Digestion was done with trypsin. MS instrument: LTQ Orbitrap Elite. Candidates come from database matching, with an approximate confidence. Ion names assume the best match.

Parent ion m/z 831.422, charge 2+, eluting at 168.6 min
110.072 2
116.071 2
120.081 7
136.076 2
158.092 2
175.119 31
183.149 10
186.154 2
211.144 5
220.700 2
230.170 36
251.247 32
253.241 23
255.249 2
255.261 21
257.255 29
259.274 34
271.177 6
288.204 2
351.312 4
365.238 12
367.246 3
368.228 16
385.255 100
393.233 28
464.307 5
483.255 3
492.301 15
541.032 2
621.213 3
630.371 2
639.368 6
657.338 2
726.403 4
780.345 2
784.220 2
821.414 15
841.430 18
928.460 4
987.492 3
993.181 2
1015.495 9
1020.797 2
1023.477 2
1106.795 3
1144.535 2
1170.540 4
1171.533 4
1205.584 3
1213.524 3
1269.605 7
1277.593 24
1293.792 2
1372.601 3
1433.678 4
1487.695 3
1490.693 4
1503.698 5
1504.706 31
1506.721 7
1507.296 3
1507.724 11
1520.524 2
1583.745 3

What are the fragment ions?
- y1, 175.119
- y2, 288.204
- y3, 385.255
- y7, 821.414
- y9, 1023.477
- y10, 1170.540
- y11, 1269.605
- b1, 393.233
- b2, 492.301
- b3, 639.368
- b4, 726.403
- b5, 841.430
- b6, 928.460
- b7, 1015.495
- b9, 1277.593
- y1-NH3, 158.092
- y2-NH3, 271.177
- y3-H2O, 367.246
- y3-NH3, 368.228
- y4-NH3, 483.255
- a1, 365.238
- a2, 464.307
- a7, 987.492
- internal PL-CO, 183.149
- internal PL, 211.144
- Imm-F, 120.081
- Imm-Y, 136.076
- cleaved tag, 230.170
- y10 M+1, 1171.533

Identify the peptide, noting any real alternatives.
[TMT6plex]-YVFSDSSFDPLR
Confidence: secure